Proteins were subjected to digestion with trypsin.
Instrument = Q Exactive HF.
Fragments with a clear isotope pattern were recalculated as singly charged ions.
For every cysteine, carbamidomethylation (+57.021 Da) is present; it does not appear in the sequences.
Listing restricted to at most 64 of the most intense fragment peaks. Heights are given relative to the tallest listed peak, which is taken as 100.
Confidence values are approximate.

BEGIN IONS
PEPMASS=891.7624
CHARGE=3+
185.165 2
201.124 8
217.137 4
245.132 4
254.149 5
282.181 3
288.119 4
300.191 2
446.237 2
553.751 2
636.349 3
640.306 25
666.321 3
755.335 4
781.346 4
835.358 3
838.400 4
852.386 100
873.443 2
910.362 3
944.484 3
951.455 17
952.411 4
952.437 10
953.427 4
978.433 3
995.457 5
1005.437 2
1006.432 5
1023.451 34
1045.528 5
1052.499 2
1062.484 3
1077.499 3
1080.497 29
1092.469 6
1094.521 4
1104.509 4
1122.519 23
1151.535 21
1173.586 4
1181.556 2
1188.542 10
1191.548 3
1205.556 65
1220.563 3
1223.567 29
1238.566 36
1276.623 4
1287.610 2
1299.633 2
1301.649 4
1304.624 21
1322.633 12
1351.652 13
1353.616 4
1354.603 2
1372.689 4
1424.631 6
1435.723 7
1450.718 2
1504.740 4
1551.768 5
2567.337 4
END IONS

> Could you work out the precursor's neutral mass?
2672.265 Da, the result of (m/z minus 1.00728) times 3.

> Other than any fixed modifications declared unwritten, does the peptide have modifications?
None to report.

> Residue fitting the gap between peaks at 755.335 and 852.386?
Observed 97.051, residue mass 97.053, matched to proline (P).

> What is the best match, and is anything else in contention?
LGDTHAADGNAVTVLSAEVPDSTGYGR
ID confidence: almost certain
Runners-up: n/a

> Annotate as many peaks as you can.
mz,ion
201.124,VT internal
282.181,VTV-H2O internal
288.119,SAE internal
300.191,VTV internal
640.306,y6
666.321,b7
755.335,y7
781.346,b8
835.358,y8-NH3
852.386,y8
951.455,y9
952.411,b10
995.457,a11
1005.437,b11-H2O
1006.432,b11-NH3
1023.451,b11
1052.499,b22-NH3++
1062.484,y10-H2O
1080.497,y10
1094.521,a12
1104.509,b12-H2O
1122.519,b12
1151.535,y11
1205.556,b13-H2O
1220.563,y12-H2O
1223.567,b13
1238.566,y12
1304.624,b14-H2O
1322.633,b14
1351.652,y13
1435.723,b15
1450.718,y14
1504.740,b16-H2O
1551.768,y15

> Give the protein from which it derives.
Bifunctional protein GlmU (glmU, A0ABY3ZA39), residues 125 to 151.

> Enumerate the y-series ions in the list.
y6, y7, y8, y9, y10, y11, y12, y13, y14 and y15.

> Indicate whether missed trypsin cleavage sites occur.
It has none.

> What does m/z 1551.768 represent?
m/z 1551.768 is identified as y15, representing the last 15 residues (TVLSAEVPDSTGYGR), charge 1+.